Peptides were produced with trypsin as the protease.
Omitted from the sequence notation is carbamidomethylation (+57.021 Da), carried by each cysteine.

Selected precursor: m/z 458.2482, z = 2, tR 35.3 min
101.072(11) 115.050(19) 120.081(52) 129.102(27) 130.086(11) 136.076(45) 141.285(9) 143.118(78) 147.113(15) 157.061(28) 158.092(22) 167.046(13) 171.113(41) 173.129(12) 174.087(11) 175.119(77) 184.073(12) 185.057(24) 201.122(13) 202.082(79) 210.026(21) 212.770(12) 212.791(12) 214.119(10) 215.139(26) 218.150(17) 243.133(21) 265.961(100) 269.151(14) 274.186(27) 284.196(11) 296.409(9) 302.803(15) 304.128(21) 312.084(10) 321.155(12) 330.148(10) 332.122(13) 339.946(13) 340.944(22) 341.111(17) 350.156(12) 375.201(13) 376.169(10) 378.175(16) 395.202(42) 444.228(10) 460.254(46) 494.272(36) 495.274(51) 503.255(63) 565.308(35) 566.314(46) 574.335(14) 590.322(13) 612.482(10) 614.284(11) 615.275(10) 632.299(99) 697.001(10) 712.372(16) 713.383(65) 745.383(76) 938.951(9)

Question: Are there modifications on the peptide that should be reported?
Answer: No, there is none to report.

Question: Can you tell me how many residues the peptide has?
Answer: It has 8 residues.

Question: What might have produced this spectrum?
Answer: GLLEQAER
Match probability: 95%

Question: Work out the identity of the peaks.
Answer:
y5: 632.299
a2: 143.118
y1: 175.119
y6: 745.383
y4: 503.255
b2: 171.113
y1-17: 158.092
y3: 375.201
b3: 284.196
y5-18: 614.284
Q immonium: 101.072
y5-17: 615.275

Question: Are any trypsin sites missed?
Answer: No missed sites.

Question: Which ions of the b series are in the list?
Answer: b2 and b3.

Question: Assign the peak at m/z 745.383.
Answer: Ion y6 is the peak at m/z 745.383: the last 6 residues (LEQAER), charge 1+.

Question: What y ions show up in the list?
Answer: y1, y3, y4, y5 and y6.